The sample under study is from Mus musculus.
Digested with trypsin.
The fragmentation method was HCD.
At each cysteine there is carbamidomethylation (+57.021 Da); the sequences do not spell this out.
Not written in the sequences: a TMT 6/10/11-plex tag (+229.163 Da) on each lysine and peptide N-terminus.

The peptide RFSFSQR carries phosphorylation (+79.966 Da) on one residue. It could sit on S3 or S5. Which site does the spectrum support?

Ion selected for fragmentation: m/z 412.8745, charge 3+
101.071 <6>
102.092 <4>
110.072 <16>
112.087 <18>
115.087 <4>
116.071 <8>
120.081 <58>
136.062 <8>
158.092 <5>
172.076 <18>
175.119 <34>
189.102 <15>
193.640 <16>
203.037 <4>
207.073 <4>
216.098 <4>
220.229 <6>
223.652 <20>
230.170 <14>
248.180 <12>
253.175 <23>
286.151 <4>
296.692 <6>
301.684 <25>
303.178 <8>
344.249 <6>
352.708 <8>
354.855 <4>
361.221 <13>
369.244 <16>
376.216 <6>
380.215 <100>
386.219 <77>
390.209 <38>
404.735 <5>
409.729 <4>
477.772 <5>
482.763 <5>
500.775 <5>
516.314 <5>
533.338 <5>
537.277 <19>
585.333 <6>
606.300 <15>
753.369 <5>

ion(s): y3 at 390.209 and y4 at 537.277 | fits: S3 | does not fit: S5. The residue carrying it is S3: RFS[Phospho]FSQR.

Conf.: confident
Assignments:
  101.071 imm. Q
  112.087 imm. R-NH3
  120.081 imm. F
  158.092 y1-NH3
  175.119 y1
  193.640 b1++
  216.098 int SQ
  230.170 intact tag
  286.151 y2-NH3
  301.684 b3-H3PO4++
  303.178 y2
  380.215 precursor-H3PO4+++
  390.209 y3
  482.763 b6-H3PO4++
  516.314 b2-NH3
  533.338 b2
  537.277 y4
  606.300 y5-H3PO4
  753.369 y6-H3PO4